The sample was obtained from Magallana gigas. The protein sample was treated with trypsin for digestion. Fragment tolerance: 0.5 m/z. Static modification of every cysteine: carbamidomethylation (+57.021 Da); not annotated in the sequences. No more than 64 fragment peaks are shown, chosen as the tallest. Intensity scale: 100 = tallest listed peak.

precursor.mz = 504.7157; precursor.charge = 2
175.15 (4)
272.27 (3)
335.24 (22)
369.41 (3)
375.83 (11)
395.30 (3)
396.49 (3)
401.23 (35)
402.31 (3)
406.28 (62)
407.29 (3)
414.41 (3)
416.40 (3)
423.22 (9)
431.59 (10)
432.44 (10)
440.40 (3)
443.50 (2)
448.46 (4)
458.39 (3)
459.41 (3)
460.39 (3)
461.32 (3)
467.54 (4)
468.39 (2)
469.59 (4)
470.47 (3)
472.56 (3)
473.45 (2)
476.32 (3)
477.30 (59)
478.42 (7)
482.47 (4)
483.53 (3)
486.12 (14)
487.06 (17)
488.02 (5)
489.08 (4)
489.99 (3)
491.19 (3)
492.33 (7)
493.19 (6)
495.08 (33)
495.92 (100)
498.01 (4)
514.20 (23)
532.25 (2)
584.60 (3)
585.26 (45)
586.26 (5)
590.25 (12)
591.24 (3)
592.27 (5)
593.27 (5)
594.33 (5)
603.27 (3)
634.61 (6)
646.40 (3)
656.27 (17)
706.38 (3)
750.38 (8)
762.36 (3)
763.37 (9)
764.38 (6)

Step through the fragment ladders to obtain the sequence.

A precursor at m/z 504.7157 with charge 2+ means a neutral mass of 1007.417 Da.

y series from the C-terminal end, starting value H2O + H+ (19.018):
y1 175.15: +156.13 = R
y2 335.24: +160.09 = C(+57.02)
y3 406.28: +71.04 = A
y4 477.30: +71.02 = A
y5 590.25: +112.95 = L/I
y6 750.38: +160.13 = C(+57.02)
From: last y ion; to: whole peptide (MH+); difference: 258.04 = maybe E + E

Here is the b series, read from the N-terminus and starting from a proton (1.007):
b(n) 532.25: +531.24 = a gap, not read here
b(n) 603.27: +71.02 = A
From: last b ion; to: whole peptide (MH+ - H2O); difference: 387.14 = a gap, not read here

These steps get as far as {258.04}CLAACR, leaving the gaps open. L = Leu or Ile.

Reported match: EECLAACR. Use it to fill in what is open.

The gap of 258.04 is EE, calculated 258.085.
Calculated mass 1007.416 Da; observed 1007.417 Da.

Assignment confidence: 99%
Ion assignments: 175.15: y1; 335.24: y2; 375.83: y6 2+; 401.23: b3-H2O; 402.31: b3-H2O isotope; 406.28: y3; 407.29: y3 isotope; 477.30: y4; 478.42: y4 isotope; 495.92: p-H2O 2+; 514.20: b4-H2O; 532.25: b4; 585.26: b5-H2O; 586.26: b5-H2O isotope; 590.25: y5; 591.24: y5 isotope; 603.27: b5; 656.27: b6-H2O; 750.38: y6